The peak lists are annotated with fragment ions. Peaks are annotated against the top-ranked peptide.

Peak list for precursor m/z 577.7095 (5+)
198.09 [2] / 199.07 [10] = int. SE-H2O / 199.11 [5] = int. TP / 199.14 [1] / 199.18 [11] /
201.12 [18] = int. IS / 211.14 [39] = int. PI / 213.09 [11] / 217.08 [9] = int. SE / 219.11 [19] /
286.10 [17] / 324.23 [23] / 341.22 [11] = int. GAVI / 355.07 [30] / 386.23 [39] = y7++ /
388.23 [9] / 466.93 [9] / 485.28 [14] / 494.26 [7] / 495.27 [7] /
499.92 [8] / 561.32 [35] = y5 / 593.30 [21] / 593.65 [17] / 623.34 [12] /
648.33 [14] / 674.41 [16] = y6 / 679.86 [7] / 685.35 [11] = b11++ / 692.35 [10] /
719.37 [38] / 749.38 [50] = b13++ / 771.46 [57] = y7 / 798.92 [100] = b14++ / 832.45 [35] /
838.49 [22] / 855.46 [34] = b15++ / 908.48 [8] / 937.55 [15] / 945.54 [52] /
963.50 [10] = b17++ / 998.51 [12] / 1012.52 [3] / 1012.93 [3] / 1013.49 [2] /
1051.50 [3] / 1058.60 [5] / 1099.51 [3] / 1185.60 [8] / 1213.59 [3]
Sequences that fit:
- RVETSQHFRIDGAVISESTPIAETIK	probable, 90%
PTMs: none; Formula: C125H206N36O42; Theoretical neutral mass: 2883.5090 Da; Mass error: +0.7 ppm; Explained intensity: 49%; Cleavages seen: 8 of 25; Species: Mus musculus; Observed mass: 2883.511 Da

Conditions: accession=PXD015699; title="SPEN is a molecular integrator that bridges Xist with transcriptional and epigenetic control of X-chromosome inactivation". Sample origin: Mus musculus. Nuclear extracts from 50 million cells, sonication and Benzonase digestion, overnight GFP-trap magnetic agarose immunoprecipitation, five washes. Sample details: material: nuclear extract; extract: GFP-trap immunoprecipitate. Digestion was done with trypsin. Instrument: Q Exactive HF-X; fragmentation: HCD.